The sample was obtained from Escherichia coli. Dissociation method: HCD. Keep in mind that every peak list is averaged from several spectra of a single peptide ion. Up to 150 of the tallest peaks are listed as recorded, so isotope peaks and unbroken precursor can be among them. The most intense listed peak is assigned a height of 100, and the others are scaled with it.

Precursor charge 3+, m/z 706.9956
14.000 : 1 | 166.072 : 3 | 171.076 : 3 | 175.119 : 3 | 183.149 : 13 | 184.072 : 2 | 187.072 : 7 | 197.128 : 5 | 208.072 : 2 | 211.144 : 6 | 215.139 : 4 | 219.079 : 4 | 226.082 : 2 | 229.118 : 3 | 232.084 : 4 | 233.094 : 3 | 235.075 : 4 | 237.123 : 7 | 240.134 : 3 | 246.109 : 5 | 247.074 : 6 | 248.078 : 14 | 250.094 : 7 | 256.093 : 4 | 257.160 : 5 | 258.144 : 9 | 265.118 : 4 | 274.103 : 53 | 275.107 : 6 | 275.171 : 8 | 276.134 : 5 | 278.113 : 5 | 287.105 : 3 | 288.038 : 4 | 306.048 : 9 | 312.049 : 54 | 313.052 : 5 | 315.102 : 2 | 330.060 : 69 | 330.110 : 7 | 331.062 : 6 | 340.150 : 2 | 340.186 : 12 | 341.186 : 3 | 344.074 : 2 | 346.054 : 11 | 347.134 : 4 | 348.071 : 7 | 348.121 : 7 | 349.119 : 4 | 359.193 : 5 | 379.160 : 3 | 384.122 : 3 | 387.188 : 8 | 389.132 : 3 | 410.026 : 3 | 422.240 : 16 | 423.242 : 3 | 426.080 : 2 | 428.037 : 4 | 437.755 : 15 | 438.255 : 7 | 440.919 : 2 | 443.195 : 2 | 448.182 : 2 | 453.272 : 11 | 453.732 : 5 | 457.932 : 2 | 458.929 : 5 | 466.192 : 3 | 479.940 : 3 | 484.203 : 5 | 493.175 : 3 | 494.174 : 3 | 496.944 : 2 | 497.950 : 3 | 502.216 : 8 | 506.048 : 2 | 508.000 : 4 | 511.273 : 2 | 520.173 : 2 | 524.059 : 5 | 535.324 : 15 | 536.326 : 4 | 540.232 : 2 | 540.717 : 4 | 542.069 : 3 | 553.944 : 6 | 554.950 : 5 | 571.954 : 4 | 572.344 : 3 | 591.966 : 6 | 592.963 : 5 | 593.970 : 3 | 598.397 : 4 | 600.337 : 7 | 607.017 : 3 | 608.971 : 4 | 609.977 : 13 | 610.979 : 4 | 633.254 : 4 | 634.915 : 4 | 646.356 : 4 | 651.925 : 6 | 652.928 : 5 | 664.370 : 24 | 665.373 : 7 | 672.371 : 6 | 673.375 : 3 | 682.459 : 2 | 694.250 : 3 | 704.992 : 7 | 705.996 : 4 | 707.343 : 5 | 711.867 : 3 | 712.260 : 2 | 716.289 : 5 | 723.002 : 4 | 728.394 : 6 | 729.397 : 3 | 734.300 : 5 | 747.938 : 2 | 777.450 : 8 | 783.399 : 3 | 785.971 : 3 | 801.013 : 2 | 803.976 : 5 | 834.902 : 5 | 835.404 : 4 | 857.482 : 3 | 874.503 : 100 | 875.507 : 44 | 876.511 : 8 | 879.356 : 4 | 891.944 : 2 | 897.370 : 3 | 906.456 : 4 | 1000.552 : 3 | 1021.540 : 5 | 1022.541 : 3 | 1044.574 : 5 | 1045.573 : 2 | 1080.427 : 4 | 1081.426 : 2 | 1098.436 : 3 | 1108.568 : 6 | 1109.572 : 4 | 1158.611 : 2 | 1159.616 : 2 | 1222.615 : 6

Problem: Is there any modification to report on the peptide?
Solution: Yes. To be listed: oxidation on M11.

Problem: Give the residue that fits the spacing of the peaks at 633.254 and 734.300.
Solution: The match is threonine (T): gap 101.046, residue mass 101.048.

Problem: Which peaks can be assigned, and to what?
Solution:
- int(PI-28), 183.149
- int(GE), 187.072
- int(PI), 211.144
- int(DM-28), 219.079
- int(ID), 229.118
- int(MT), 233.094
- int(SM[+15.9949]), 235.075
- int(TY-28), 237.123
- a(3), 246.109
- int(DM), 247.074
- b(3)-18, 256.093
- y(2)-18, 257.160
- y(2)-17, 258.144
- int(TY), 265.118
- b(3), 274.103
- b(3) M+1, 275.107
- y(2), 275.171
- int(FQ), 276.134
- int(YN), 278.113
- int(DMT-18), 330.110
- int(PIE), 340.186
- int(PIE) M+1, 341.186
- int(DMT), 348.121
- int(NSM[+15.9949]), 349.119
- a(4), 359.193
- int(TYN), 379.160
- b(4), 387.188
- y(3), 422.240
- y(3) M+1, 423.242
- y(7)^2+, 437.755
- y(7)^2+ M+1, 438.255
- int(PIEL), 453.272
- int(TYNS), 466.192
- b(5)-18, 484.203
- b(5), 502.216
- y(8)^2+, 511.273
- y(4), 535.324
- y(4) M+1, 536.326
- int(PIELF), 600.337
- b(6), 633.254
- y(5)-18, 646.356
- y(5), 664.370
- y(5) M+1, 665.373
- b(7)-18, 716.289
- int(PIELFQ), 728.394
- int(PIELFQ) M+1, 729.397
- b(7), 734.300
- y(6), 777.450
- y(7)-17, 857.482
- y(7), 874.503
- y(7) M+1, 875.507
- y(7) M+2, 876.511
- b(8)-18, 879.356
- b(8), 897.370
- y(8), 1021.540
- y(8) M+1, 1022.541
- y(9)-64, 1044.574
- y(9)-64 M+1, 1045.573
- b(10)-18, 1080.427
- b(10)-18 M+1, 1081.426
- b(10), 1098.436
- y(9), 1108.568
- y(9) M+1, 1109.572
- y(10)-64, 1158.611
- y(10)-64 M+1, 1159.616
- y(10), 1222.615

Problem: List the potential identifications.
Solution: SGEIDMTYNSM[+15.9949]PIELFQK [high, 99%]

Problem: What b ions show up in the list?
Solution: b3, b4, b5, b6, b7, b8 and b10.

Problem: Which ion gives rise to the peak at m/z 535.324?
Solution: m/z 535.324 represents y(4), namely the last 4 residues (LFQK), charge 1+.

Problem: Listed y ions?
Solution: y2, y3, y4, y5, y6, y7, y8, y9 and y10.

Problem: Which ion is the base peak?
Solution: m/z 874.503: y(7), the last 7 residues (PIELFQK), charge 1+.